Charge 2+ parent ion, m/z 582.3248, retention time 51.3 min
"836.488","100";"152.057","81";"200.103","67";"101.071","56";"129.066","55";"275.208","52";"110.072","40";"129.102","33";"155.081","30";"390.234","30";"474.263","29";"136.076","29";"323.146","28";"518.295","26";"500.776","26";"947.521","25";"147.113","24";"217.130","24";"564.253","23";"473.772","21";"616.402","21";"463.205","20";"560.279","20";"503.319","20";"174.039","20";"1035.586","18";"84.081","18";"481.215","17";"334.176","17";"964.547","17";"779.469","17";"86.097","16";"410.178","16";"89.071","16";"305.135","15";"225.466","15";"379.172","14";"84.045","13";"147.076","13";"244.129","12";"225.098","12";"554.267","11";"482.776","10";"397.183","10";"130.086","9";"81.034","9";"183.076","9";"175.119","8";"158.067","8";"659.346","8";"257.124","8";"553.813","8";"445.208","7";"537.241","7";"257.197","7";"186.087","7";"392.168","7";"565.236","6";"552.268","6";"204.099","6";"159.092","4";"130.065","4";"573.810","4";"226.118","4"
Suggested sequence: GAAQGYLIDKK
Certainty: 0.99
Also possible: none
Formula: C52H86N14O16; Calculated monoisotopic mass: 1162.6346 Da; Explained intensity: 59%; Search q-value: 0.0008; Neutral mass: 1162.635 Da; Residues the ladder does not order: none
Annotation:
- 84.05: imm Q-NH3
- 84.08: imm K-NH3
- 86.10: imm L/I
- 101.07: a2
- 129.07: b2
- 129.10: y1-H2O
- 130.09: y1-NH3
- 136.08: imm Y
- 147.11: y1
- 186.09: int QG
- 200.10: b3
- 244.13: int DK
- 257.12: int AQG
- 257.20: y2-H2O
- 275.21: y2
- 334.18: int GYL
- 390.23: y3
- 473.77: y8-H2O²⁺
- 474.26: y8-NH3²⁺
- 482.78: y8²⁺
- 503.32: y4
- 518.30: y9²⁺
- 553.81: y10²⁺
- 573.81: prec-NH3²⁺
- 616.40: y5
- 779.47: y6
- 836.49: y7
- 947.52: y8-NH3
- 964.55: y8
- 1035.59: y9

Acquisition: Cleaved with trypsin. How were the spectra acquired? On Q Exactive HF, using HCD.